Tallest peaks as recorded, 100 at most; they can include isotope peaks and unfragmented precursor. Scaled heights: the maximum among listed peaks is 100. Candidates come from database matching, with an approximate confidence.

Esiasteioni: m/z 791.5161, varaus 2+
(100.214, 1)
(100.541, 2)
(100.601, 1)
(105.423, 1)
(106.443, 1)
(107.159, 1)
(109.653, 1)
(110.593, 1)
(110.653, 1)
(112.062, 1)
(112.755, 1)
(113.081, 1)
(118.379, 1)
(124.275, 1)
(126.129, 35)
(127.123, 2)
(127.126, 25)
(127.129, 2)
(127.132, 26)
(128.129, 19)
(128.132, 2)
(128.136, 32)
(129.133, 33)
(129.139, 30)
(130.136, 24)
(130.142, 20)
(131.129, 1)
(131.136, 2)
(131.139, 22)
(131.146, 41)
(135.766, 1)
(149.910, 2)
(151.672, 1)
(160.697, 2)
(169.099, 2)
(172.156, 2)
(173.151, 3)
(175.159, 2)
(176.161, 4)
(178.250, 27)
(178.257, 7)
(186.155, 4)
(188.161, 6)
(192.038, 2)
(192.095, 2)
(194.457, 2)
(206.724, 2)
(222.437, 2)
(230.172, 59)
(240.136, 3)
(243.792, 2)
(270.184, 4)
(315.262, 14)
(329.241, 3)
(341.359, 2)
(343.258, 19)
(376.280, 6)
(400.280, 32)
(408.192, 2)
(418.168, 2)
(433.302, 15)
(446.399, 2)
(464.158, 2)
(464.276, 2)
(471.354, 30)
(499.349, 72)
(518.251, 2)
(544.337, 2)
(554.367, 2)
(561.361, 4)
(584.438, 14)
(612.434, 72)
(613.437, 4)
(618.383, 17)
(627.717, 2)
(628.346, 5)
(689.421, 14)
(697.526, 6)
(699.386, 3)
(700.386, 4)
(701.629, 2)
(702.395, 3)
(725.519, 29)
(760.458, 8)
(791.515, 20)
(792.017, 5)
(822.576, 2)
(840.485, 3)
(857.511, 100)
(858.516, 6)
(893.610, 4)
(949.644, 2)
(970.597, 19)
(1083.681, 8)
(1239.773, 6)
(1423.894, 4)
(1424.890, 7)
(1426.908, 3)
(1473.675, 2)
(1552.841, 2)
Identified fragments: y1 376.280, y2 433.302, y3 561.361, y4 618.383, y5 689.421, y6 760.458, y7 857.511, y8 970.597, y9 1083.681, y11 1239.773, b1 343.258, b2 400.280, b3 499.349, b4 612.434, b5 725.519, b6 822.576, b7 893.610, y3-NH3 544.337, y7-NH3 840.485, a1 315.262, a3 471.354, a4 584.438, a5 697.526, precursor 2+ 791.515, int. PA 169.099, int. PAA 240.136, int. GVI 270.184, cleaved tag 230.172, tag reporter 126.129, tag reporter 127.123, tag reporter 127.126, tag reporter 127.129, tag reporter 127.132, tag reporter 128.129, tag reporter 128.132, tag reporter 128.136, tag reporter 129.133, tag reporter 129.139, tag reporter 130.136, tag reporter 130.142, tag reporter 131.136, tag reporter 131.139, tag reporter 131.146, b4 13C 613.437, precursor 2+ 13C 792.017, y7 13C 858.516
Best candidate: [+229.1629]-LGVIIPAAGQGK[+229.1629]
How sure: firm
Other contenders: n/a
PTMs: a TMT 6/10/11-plex tag on the N-terminus and a TMT 6/10/11-plex tag on K12 | Chemical formula: C67[13C]8H130N16[15N]2O18 | Theoretical neutral mass: 1581.0020 Da | Error: +9.9 ppm | Share of listed intensity explained: 86% | Backbone bonds with an ion: 11 of 11 | From protein: 2-C-methyl-D-erythritol 4-phosphate cytidylyltransferase (ispD, B8G1T8) | Measured neutral mass: 1581.018 Da

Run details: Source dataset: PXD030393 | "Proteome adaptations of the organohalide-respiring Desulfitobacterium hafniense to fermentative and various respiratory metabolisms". The sample is from Desulfitobacterium hafniense DCB-2. Sample conditions: strain: DCB-2; material: cells; extract: OFF-Gel peptide fraction; fraction: 12. Enzyme: trypsin. Acquisition: HCD on Orbitrap Fusion Lumos.